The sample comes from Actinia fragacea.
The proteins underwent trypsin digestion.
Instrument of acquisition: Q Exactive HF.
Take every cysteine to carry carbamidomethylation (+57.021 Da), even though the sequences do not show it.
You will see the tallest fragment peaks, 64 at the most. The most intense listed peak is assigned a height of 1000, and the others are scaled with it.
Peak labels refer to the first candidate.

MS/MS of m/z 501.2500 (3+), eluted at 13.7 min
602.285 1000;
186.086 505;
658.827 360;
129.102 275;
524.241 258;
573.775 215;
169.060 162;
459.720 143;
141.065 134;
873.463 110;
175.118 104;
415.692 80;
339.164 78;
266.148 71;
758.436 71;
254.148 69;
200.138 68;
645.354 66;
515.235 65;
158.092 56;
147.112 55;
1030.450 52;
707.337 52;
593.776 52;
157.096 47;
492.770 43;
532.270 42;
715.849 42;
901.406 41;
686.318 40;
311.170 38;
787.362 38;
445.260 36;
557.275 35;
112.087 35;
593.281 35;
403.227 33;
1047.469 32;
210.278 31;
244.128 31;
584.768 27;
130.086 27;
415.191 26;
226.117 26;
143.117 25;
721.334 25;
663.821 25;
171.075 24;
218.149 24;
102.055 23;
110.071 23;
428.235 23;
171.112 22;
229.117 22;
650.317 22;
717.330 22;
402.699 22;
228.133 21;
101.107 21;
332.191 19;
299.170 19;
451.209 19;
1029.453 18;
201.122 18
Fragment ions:
| m/z | ion |
|---|---|
| 175.118 | y1 |
| 787.362 | y7 |
| 1047.469 | y9 |
| 524.241 | y9²⁺ |
| 602.285 | y10²⁺ |
| 658.827 | y11²⁺ |
| 186.086 | b2 |
| 299.170 | b3 |
| 557.275 | b10²⁺ |
| 1029.453 | y9-H2O |
| 1030.450 | y9-NH3 |
| 515.235 | y9-H2O²⁺ |
| 593.281 | y10-H2O²⁺ |
| 593.776 | y10-NH3²⁺ |
| 650.317 | y11-NH3²⁺ |
| 169.060 | b2-NH3 |
| 158.092 | a2 |
| 129.102 | int(GV-CO) |
| 157.096 | int(GV) |
| 102.055 | immonium E |
| 112.087 | immonium R-NH3 |
Ranking: {"NALRIM[+15.9949]DPEGVDR": 0.65}
Precursor neutral mass: 1500.728 Da